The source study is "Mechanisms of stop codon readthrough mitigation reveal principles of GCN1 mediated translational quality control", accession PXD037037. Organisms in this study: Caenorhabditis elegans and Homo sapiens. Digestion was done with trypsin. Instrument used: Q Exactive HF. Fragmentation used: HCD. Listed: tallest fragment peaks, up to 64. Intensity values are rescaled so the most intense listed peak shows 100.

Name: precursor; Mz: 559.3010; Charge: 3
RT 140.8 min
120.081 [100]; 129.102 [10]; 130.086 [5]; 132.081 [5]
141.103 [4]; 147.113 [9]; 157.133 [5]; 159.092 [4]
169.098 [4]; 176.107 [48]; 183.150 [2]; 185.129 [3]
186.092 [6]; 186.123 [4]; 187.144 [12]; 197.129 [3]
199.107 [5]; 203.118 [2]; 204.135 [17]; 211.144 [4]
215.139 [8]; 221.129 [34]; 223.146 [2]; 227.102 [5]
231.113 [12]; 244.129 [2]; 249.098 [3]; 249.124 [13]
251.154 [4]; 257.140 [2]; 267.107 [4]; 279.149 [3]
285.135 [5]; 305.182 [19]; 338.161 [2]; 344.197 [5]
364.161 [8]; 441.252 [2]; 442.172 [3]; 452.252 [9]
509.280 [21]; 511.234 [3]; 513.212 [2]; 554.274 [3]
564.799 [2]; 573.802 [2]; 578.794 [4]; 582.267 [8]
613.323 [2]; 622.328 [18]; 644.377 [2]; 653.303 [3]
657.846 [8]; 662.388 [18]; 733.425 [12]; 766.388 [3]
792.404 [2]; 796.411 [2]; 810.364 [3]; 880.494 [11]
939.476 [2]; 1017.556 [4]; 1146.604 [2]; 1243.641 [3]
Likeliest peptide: FTLAPEHFAPLFTGK
Match confidence: near certain, 99%
Chemical formula: C82H118N18O20
Calculated mass: 1674.8770 Da
Mass error: +2.5 ppm
Intensity explained: 80%
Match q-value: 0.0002
Taxon: Caenorhabditis elegans
Order taken from the database: F1-T2, P10-L11
Peaks accounted for:
147.11 → y(1)
204.14 → y(2)
305.18 → y(3)
452.25 → y(4)
662.39 → y(6)
733.43 → y(7)
880.49 → y(8)
1017.56 → y(9)
509.28 → y(9)++
1146.60 → y(10)
573.80 → y(10)++
1243.64 → y(11)
622.33 → y(11)++
657.85 → y(12)++
249.12 → b(2)
129.10 → y(1)-H2O
130.09 → y(1)-NH3
186.12 → y(2)-H2O
644.38 → y(6)-H2O
564.80 → y(10)-H2O++
613.32 → y(11)-H2O++
231.11 → b(2)-H2O
344.20 → b(3)-H2O
221.13 → a(2)
141.10 → int AP-CO
157.13 → int LA-CO
169.10 → int AP
183.15 → int PL-CO
185.13 → int LA
187.14 → int TL-CO
197.13 → int TL-H2O
199.11 → int PE-CO
211.14 → int PL
215.14 → int TL
227.10 → int PE
249.10 → int EH-H2O
257.14 → int HF-CO
267.11 → int EH
285.14 → int HF
364.16 → int PEH
511.23 → int PEHF
582.27 → int PEHFA
120.08 → imm(F)